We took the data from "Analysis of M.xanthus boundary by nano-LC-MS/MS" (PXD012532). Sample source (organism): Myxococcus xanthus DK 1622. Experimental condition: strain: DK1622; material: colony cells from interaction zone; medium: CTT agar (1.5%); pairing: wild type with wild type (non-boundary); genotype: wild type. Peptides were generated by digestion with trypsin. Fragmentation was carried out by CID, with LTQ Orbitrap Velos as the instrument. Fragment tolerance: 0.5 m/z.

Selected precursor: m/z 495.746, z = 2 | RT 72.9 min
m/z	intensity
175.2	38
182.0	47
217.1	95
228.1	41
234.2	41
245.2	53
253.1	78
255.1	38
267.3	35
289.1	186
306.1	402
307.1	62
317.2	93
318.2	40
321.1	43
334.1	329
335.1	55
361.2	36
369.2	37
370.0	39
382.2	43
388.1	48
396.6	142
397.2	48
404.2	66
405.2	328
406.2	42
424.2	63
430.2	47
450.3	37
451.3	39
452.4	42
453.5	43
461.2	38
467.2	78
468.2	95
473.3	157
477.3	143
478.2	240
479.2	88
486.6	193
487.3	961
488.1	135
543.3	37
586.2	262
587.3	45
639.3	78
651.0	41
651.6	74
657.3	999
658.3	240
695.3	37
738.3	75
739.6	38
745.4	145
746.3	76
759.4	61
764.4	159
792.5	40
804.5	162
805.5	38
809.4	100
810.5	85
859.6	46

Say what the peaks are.
657.3 [y6+], 306.1 [a2+], 334.1 [b2+], 405.2 [b3+], 586.2 [y5+], 658.3 [y6+ M+1], 486.6 [prec-H2O++], 804.5 [y7+], 809.4 [b7+], 639.3 [b5+], 253.1 [y2+], 738.3 [b6+], 182.0 [y1+], 587.3 [y5+ M+1], 406.2 [b3+ M+1], 805.5 [y7+ M+1]

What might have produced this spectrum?
* WFAPHVAY: confident

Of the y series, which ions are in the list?
y1, y2, y5, y6 and y7.

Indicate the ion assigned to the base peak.
The ion y6+ gives the peak at m/z 657.3; it corresponds to the last 6 residues (APHVAY), charge 1+.